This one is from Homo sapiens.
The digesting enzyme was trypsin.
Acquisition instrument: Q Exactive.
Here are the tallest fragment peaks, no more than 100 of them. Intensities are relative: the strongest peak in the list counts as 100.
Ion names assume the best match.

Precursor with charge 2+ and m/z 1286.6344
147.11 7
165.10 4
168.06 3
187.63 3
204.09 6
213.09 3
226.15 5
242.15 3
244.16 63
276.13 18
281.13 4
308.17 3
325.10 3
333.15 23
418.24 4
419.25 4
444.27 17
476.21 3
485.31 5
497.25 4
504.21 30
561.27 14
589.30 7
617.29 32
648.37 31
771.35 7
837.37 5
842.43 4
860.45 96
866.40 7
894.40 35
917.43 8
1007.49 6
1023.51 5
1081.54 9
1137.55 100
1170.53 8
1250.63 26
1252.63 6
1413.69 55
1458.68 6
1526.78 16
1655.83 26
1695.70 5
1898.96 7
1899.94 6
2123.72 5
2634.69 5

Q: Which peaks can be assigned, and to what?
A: 147.11 [y1], 244.16 [y2], 485.31 [y5], 648.37 [y6], 860.45 [y8], 1023.51 [y9], 1137.55 [y11], 1250.63 [y12], 1413.69 [y13], 1526.78 [y14], 1655.83 [y15], 276.13 [b2], 333.15 [b3], 561.27 [b5], 917.43 [b8], 226.15 [y2-H2O], 842.43 [y8-H2O], 213.09 [int. PD], 242.15 [int. GAI], 504.21 [int. PDYGA], 617.29 [int. PDYGAI]

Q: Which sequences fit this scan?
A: FQGLDLNEELYLGGYPDYGAIPK
Match probability: 99%

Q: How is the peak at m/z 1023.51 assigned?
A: m/z 1023.51: y9, the last 9 residues (YPDYGAIPK), charge 1+.